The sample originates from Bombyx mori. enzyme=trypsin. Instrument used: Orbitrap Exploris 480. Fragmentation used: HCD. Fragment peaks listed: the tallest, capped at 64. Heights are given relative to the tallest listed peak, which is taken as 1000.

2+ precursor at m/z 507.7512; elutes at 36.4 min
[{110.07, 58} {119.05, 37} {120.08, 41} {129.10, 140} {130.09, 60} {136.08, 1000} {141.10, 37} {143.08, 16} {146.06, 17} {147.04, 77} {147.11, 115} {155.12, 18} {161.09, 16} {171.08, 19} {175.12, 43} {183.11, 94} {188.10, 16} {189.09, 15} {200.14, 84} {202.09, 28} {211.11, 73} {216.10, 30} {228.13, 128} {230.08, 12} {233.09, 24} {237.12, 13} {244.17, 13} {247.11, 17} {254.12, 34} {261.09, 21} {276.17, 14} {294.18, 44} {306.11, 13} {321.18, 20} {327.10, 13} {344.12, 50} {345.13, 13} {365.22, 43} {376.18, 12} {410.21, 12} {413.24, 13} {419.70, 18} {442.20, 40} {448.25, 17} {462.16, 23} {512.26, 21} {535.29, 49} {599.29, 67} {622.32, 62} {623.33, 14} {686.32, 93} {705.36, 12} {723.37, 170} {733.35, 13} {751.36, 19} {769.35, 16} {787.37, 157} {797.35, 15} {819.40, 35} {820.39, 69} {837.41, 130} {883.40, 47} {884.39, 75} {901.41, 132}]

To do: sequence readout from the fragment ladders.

From precursor m/z 507.7512 and charge 2+, the neutral mass comes to 1013.488 Da.

From the C-terminus, the y series, with water plus one proton (19.018) as its origin:
y1 147.11: +128.09 = K
y2 294.18: +147.07 = F
y3 365.22: +71.04 = A
y4 512.26: +147.04 = M(+15.99)
y5 599.29: +87.03 = S
y6 686.32: +87.03 = S
y7 787.37: +101.05 = T
y8 901.41: +114.04 = N
Going from the last y ion to the whole peptide (MH+): 113.09 = L/I

The peptide INTSSM(ox)AFK is the match, with a theoretical mass of 1013.485 Da. The masses do not tell L from I, so that choice is not read from the ladders.

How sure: 0.99
Labelled peaks: 120.08: immonium F; 129.10: y1-18; 130.09: y1-17; 147.11: y1; 200.14: a2; 211.11: b2-17; 228.13: b2; 276.17: y2-18; 294.18: y2; 306.11: int. SM(ox)A; 365.22: y3; 442.20: y8-18(2+); 448.25: y4-64; 512.26: y4; 599.29: y5; 622.32: y6-64; 686.32: y6; 723.37: y7-64; 769.35: y7-18; 787.37: y7; 837.41: y8-64; 883.40: y8-18; 884.39: y8-17; 901.41: y8